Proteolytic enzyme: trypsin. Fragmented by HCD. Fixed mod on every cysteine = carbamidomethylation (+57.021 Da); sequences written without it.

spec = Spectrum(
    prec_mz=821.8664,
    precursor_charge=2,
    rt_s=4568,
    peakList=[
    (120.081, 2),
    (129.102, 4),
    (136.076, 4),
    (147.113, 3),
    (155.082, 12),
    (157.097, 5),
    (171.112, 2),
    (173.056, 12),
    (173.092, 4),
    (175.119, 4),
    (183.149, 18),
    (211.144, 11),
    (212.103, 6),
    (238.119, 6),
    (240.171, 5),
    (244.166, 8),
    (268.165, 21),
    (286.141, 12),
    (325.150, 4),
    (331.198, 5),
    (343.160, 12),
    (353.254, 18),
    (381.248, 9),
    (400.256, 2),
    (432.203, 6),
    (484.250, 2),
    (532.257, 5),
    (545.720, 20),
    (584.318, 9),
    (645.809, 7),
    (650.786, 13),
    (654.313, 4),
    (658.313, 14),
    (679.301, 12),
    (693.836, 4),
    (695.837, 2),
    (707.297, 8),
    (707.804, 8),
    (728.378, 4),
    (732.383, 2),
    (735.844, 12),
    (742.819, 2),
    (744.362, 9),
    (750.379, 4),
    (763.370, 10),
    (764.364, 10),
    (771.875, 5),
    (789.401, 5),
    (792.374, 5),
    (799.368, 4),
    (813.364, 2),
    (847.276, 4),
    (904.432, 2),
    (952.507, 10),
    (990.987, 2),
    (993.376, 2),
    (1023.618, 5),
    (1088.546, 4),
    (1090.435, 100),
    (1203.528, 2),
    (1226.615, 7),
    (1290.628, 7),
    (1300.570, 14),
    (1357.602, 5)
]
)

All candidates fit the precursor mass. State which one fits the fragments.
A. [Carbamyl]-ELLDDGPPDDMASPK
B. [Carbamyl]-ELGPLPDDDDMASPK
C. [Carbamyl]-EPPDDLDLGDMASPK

Which one? B, [Carbamyl]-ELGPLPDDDDMASPK.

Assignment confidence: confident, 99%
Peak identities: 129.10 (y1-H2O), 147.11 (y1), 155.08 (GP internal), 171.11 (LG internal), 173.06 (b1), 183.15 (PL-CO internal), 211.14 (PL internal), 244.17 (y2), 268.17 (LGP internal), 286.14 (b2), 325.15 (b3-H2O), 331.20 (y3), 343.16 (b3), 381.25 (LGPL internal), 545.72 (y10++), 650.79 (y12++), 679.30 (y13++), 735.84 (y14++), 813.36 (prec-NH3++), 993.38 (y9), 1090.44 (y10), 1203.53 (y11), 1300.57 (y12), 1357.60 (y13)